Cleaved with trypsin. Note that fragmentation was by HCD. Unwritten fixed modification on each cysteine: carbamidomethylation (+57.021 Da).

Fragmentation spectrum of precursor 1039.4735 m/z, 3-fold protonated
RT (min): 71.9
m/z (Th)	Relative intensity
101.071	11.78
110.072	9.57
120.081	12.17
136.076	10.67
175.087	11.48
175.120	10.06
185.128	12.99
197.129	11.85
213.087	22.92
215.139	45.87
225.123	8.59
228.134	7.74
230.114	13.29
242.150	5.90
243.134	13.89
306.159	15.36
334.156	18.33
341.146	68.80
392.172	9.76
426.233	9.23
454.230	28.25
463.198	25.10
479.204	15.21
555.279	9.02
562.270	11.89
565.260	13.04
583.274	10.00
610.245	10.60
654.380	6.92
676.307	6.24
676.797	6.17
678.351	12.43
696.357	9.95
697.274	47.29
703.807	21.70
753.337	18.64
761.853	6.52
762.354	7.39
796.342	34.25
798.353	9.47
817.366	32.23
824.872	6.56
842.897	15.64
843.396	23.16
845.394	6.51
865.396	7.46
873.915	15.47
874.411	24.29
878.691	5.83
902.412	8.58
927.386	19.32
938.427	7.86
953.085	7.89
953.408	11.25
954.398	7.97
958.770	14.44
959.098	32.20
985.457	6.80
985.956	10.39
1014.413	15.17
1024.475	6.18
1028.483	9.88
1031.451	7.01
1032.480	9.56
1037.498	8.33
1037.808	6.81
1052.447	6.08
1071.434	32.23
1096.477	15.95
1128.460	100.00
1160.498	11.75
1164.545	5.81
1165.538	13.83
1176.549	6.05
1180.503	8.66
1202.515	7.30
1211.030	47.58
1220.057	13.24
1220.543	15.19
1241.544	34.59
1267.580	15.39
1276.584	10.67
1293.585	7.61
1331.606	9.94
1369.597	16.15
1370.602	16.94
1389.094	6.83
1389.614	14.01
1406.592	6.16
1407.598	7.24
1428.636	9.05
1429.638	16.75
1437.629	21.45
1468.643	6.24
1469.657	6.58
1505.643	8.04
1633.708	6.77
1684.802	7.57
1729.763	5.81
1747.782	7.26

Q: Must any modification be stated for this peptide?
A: No, nothing to report.

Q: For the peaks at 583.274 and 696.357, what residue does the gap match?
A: The observed gap, 113.083, agrees with the residue mass of leucine or isoleucine (L/I), 113.084.

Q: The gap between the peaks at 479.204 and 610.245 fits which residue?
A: The gap amounts to 131.041; the matching residue is methionine (M) at residue mass 131.040.

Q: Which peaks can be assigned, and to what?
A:
175.120 y1 +R
392.172 y3 +GC
479.204 y4 +S
610.245 y5 +M
697.274 y6 +S
796.342 y7 +V
927.386 y8 +M
1014.413 y9 +S
1071.434 y10 +G
1128.460 y11 +G
1241.544 y12 +L
1369.597 y13 +Q
1468.643 y14 +V
1096.477 y19++
1160.498 y20++ +Q
1211.030 y21++ +T
1267.580 y22++ +I
1331.606 y23++ +Q
1389.094 y24++ +D
1437.629 y25++ +P
243.134 b2 +EL
583.274 b5 +PDQ
696.357 b6 +I
824.872 b13++
1747.782 b14 +V
874.411 b14++
938.427 b15++ +Q
676.307 y13-H2O++
676.797 y13-NH3++
1202.515 y21-NH3++
1428.636 y25-H2O++
225.123 b2-H2O
565.260 b5-H2O
678.351 b6-H2O
1729.763 b14-H2O
865.396 b14-H2O++
985.956 b16-H2O++
215.139 a2
555.279 a5
213.087 internal PD
228.134 internal VQ
230.114 internal TQ
242.150 internal QI
341.146 internal PDQ
454.230 internal LPDQ
101.071 immonium Q
136.076 immonium Y
1370.602 y13 iso1
1469.657 y14 iso1

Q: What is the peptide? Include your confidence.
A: ELPDQITQDCRYEVQLGGSMVSMSGCR, near certain, 99%

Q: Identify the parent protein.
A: Stabilin-1 (STAB1, Q9NY15), residues 62 to 88.

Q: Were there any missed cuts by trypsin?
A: 1, after R11.

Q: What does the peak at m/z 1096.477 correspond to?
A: The m/z 1096.477 peak is y19++, meaning the last 19 residues (DCRYEVQLGGSMVSMSGCR), charge 2+.